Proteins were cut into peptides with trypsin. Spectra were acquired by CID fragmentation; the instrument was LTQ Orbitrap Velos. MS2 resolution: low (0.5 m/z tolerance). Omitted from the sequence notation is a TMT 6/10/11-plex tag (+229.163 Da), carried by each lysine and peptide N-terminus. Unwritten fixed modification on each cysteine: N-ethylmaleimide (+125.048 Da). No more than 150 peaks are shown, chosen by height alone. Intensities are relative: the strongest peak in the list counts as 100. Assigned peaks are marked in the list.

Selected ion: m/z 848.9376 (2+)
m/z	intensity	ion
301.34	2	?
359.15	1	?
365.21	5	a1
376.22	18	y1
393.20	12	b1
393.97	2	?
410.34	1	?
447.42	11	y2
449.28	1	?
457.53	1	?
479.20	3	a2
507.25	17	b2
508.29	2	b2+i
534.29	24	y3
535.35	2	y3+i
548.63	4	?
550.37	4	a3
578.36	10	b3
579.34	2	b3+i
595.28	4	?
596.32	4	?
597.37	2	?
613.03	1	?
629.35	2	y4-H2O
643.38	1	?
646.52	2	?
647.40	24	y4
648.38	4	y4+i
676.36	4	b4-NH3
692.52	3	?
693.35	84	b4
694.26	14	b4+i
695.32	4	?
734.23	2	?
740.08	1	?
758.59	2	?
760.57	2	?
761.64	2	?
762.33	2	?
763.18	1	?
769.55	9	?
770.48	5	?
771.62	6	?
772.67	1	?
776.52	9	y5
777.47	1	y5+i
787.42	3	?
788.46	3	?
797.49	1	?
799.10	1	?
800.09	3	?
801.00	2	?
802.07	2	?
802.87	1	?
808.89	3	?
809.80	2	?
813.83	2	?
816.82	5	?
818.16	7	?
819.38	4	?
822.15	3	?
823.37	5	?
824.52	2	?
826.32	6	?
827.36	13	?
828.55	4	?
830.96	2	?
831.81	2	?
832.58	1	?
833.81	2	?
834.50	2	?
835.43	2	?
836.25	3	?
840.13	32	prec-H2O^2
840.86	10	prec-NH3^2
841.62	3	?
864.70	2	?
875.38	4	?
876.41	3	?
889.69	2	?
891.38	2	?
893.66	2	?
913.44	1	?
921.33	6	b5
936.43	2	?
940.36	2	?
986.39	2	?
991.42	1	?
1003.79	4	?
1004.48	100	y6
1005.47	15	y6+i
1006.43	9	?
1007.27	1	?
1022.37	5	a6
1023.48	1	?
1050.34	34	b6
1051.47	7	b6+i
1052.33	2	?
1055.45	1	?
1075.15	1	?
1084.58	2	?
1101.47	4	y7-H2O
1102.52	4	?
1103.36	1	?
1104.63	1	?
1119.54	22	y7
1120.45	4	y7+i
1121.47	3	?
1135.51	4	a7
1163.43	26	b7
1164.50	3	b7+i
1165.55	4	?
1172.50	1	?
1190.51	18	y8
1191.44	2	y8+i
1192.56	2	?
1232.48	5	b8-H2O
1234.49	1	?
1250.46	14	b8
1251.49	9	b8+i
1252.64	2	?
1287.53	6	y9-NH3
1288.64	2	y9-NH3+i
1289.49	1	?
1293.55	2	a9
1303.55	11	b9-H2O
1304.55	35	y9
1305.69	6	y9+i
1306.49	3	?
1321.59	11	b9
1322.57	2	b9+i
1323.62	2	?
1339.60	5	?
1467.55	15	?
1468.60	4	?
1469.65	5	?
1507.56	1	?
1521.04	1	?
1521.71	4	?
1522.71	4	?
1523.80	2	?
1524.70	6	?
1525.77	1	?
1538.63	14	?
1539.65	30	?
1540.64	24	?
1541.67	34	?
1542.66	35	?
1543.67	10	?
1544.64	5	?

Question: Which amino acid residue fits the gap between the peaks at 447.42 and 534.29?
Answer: The gap comes to 86.87. The residue that fits is serine (S), residue mass 87.03.

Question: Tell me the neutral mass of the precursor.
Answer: The expression (m/z − 1.00728) × 2 evaluates to 1695.861 Da.

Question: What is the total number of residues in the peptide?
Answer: A total of 10 residues.

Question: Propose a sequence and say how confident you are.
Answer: YNADCELSAK 0.99

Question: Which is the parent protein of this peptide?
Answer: Metaxin (Mtx3, D3YTP3), residues 78 to 87.